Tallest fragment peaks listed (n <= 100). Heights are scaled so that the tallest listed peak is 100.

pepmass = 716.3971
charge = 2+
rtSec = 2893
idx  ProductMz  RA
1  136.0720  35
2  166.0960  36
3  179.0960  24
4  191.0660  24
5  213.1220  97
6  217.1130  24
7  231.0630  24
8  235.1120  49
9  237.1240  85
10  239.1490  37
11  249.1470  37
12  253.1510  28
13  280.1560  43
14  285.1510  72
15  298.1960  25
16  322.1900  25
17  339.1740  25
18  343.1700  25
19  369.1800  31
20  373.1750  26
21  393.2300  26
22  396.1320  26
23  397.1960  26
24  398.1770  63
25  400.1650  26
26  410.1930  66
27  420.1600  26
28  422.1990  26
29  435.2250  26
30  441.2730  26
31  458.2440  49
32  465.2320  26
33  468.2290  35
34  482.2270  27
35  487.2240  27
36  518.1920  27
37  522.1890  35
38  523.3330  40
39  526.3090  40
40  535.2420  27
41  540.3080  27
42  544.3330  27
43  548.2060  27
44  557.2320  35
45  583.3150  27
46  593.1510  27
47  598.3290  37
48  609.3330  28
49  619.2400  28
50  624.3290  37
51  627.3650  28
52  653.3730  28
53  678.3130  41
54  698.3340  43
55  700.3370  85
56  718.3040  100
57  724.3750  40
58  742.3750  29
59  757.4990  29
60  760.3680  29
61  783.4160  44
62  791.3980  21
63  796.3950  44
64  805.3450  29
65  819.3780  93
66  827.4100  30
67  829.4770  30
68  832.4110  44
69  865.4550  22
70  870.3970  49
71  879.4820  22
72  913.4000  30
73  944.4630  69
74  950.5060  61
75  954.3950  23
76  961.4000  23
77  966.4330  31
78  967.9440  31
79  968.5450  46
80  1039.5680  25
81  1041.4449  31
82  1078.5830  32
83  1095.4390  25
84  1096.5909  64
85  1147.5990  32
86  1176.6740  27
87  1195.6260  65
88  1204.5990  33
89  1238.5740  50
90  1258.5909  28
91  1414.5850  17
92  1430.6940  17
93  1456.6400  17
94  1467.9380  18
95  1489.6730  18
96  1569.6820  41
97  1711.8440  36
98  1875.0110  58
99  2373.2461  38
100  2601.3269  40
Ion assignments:
  237.1240 y2+
  1147.5990 y12+
  285.1510 b3+
  540.3080 b6+
  627.3650 b7+
  742.3750 b8+
  968.5450 b10+
  1039.5680 b11+
  1096.5909 b12+
  1195.6260 b13+
  609.3330 b7-H2O+
  724.3750 b8-H2O+
  950.5060 b10-H2O+
  1078.5830 b12-H2O+
Candidate peptides:
* LGNLAASDLLAGVAF: 0.99
Molecular formula: C65H106N16O20
Calculated monoisotopic mass: 1430.7769 Da
Protein: Sphingosine 1-phosphate receptor 2 (S1PR2, O95136)
Residues: 72-86
Protein's organism: Homo sapiens
Residues whose order the peaks leave open: L1-N3, L4-A6, A14-F15

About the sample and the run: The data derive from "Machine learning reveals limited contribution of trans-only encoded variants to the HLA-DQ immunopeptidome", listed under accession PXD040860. The sample was prepared from Homo sapiens. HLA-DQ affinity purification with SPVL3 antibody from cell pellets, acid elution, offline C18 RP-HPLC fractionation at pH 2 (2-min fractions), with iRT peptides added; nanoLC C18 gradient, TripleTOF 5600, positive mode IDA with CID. Sample details: run type: fraction series; strain: IHW09013; material: HLA-homozygous B lymphoblastoid cells; medium: RPMI with 15% fetal bovine serum and sodium pyruvate; extract: HLA-DQ-bound peptides (SPVL3 antibody affinity eluate); fraction: RP-HPLC fraction 27. The peptides under study were measured in the absence of a protease digestion step. The experiment used TripleTOF 5600 as its mass spectrometer.